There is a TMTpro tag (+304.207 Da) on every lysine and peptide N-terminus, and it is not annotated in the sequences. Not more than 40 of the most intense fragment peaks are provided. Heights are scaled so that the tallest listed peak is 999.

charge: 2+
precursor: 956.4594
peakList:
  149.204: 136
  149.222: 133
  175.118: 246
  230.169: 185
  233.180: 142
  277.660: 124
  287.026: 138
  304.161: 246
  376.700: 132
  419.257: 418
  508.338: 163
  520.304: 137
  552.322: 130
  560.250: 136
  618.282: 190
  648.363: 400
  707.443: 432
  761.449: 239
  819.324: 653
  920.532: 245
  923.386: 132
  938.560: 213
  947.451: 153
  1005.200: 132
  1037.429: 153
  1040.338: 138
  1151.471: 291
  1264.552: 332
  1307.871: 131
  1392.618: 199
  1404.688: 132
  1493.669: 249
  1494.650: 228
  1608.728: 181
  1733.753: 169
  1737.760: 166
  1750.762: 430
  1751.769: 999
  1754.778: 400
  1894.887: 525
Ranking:
1) NTQINNSW(diox)GQEER (90%)
Modified residues: dioxidation on W8
Molecular formula: C72[13C]7H123N23[15N]2O30
Precursor mass error: -0.0 ppm
Share of listed intensity explained: 40%
Backbone bonds with an ion: 9 of 12
Source protein: Galectin-9 (Lgals9, O08573)
Species: Mus musculus
Precursor neutral mass: 1910.904 Da
Annotated peaks:
175.118 → y_1
304.161 → y_2
419.257 → b_1
520.304 → b_2
618.282 → y_5
648.363 → b_3
761.449 → b_4
819.324 → y_6-NH3
923.386 → y_7
947.451 → precursor-H2O 2+
1037.429 → y_8
1151.471 → y_9
1264.552 → y_10
1392.618 → y_11
1493.669 → y_12

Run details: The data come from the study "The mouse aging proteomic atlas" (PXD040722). The sample under study is from Mus musculus. Recorded for this sample: strain: C57BL/6J; genotype: wild type; mixed in run: ages 6, 15, 24 and 30 months. Peptides were generated by digestion with trypsin. The peptides were measured on Orbitrap Fusion Lumos.